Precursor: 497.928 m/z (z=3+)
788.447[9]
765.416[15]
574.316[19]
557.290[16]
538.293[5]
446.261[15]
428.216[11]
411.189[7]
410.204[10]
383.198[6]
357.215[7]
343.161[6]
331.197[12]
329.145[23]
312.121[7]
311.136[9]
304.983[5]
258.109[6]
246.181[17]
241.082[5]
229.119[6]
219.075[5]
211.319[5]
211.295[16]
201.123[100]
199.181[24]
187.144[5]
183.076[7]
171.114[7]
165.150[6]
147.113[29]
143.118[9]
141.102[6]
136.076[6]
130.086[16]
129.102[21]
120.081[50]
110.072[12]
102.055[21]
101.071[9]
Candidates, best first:
1. QEAVFETLQAEVK [very strong, 99%]
Mods: none
Calculated mass: 1490.7617 Da
Share of listed intensity explained: 75%
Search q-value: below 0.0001
Protein match: Chromosome partition protein Smc (smc, P51834)
Residues: 342-354
Neutral mass: 1490.762 Da
Order not fixed by the main ion series: Q1-E2, F5-E6, T7-L8, A10-E11
Matched peaks:
m/z 101.071: a1
m/z 102.055: immonium E
m/z 120.081: immonium F
m/z 129.102: y1-H2O
m/z 130.086: y1-NH3
m/z 143.118: int. AV-CO
m/z 147.113: y1
m/z 171.114: int. AV
m/z 201.123: int. EV-CO
m/z 229.119: int. EV
m/z 241.082: b2-NH3
m/z 246.181: y2
m/z 258.109: b2
m/z 311.136: b3-H2O
m/z 312.121: b3-NH3
m/z 329.145: b3
m/z 357.215: y3-H2O
m/z 410.204: b4-H2O
m/z 411.189: b4-NH3
m/z 428.216: b4
m/z 446.261: y4
m/z 557.290: y5-NH3
m/z 574.316: y5
m/z 788.447: y7

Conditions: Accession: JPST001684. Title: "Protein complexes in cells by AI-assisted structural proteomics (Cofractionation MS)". Species sampled: Bacillus subtilis subsp. subtilis str. 168. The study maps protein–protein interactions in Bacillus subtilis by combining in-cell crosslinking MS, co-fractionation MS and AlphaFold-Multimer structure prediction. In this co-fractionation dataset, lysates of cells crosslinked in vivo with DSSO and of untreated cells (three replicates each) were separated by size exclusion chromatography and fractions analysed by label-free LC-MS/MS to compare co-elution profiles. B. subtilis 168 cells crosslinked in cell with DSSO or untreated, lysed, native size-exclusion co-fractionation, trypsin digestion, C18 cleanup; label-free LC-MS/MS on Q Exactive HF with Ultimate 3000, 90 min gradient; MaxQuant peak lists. Sample conditions: strain: 168. Proteins were cut into peptides with trypsin.